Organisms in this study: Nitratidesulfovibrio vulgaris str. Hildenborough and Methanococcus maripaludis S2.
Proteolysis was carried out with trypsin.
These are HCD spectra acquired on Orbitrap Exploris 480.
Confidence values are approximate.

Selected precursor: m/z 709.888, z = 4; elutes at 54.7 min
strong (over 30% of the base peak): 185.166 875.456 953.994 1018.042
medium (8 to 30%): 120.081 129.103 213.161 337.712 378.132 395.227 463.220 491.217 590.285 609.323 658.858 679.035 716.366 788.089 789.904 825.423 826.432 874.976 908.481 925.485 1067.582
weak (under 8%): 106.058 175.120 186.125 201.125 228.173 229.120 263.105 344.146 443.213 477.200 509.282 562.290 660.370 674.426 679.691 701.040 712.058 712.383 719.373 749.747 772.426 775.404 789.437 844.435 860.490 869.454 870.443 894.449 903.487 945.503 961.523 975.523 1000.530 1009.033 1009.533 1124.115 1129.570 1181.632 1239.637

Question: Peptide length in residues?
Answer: It has 25 residues.

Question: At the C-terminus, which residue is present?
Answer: Arginine [R].

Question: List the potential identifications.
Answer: IVFDDLVKGTVAFDVAELDDMVLRR (0.90)

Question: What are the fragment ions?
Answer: {"y23+++": 875.456, "a2": 185.166, "y17++": 953.994, "y18++": 1018.042, "b2": 213.161, "y24+++": 908.481, "int. FDD": 378.132, "y22+++": 826.432, "y11++": 658.858, "y14++": 825.423, "F immonium": 120.081, "y19++": 1067.582, "y5++": 337.712, "int. FDDL": 491.217, "y13++": 789.904, "y16++": 925.485, "y6++": 395.227, "y21+++": 788.089, "y10++": 609.323, "y12++": 716.366, "b5": 590.285, "y18+++": 679.035, "a5": 562.290, "y1": 175.120, "int. DDL": 344.146, "y6": 789.437, "int. DDLV": 443.213, "y18-NH3++": 1009.533, "int. FD": 263.105, "int. VFDD": 477.200, "y20+++": 749.747, "int. DL": 229.120, "y8++": 509.282, "y8-NH3": 1000.530, "int. VK": 228.173, "int. TV": 201.125, "y9-NH3": 1129.570, "y21++": 1181.632, "y19+++": 712.058, "y20++": 1124.115, "int. KG": 186.125, "y6-NH3": 772.426, "y18-H2O++": 1009.033}

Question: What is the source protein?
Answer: Glutamate--tRNA ligase (gltX, Q728Q1, Nitratidesulfovibrio vulgaris), residues 149 to 173.

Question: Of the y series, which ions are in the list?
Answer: y1, y5, y6, y8, y10, y11, y12, y13, y14, y16, y17, y18, y19, y20, y21, y22, y23 and y24.